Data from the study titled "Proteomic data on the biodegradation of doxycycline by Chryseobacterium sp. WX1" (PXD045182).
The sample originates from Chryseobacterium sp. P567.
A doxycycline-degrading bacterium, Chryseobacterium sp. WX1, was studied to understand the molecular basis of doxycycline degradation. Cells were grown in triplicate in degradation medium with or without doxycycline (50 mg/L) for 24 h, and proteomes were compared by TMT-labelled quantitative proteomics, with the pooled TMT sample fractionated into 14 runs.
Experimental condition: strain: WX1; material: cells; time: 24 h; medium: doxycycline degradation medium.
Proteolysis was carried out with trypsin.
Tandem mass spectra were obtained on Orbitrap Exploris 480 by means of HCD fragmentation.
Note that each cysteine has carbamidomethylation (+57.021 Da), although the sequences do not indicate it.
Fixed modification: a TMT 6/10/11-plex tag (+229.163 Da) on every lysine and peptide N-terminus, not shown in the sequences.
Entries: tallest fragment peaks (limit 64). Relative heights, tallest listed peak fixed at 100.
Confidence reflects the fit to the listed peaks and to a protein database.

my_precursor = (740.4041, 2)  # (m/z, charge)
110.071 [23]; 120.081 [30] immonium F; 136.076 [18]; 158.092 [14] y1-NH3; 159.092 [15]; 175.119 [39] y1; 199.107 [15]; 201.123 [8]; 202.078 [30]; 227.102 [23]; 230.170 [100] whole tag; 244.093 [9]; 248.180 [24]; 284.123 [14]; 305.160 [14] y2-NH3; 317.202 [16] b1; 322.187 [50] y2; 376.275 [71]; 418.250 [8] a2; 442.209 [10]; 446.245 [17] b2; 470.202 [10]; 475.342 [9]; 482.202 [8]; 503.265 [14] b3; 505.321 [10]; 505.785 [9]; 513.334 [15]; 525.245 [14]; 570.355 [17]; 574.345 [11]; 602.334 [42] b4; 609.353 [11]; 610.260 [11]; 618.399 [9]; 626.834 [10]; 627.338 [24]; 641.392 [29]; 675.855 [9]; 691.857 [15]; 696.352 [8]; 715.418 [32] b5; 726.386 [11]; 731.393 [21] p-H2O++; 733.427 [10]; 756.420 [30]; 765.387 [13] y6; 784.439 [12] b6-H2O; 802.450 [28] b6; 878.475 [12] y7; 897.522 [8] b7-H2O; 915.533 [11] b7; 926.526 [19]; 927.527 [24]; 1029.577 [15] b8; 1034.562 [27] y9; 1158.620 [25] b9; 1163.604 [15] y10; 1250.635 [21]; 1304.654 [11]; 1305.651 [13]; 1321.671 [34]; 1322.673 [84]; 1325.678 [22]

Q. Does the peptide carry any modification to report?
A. No modifications to list.

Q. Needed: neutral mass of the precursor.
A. Subtract 1.00728 from the m/z and multiply the result by 2: 1478.794 Da.

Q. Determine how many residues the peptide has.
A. 11 residues.

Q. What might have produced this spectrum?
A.
* SEGVISLNEFR [99%]

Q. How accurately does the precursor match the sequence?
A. The calculated m/z comes out at 740.4039, for an error of +0.3 ppm.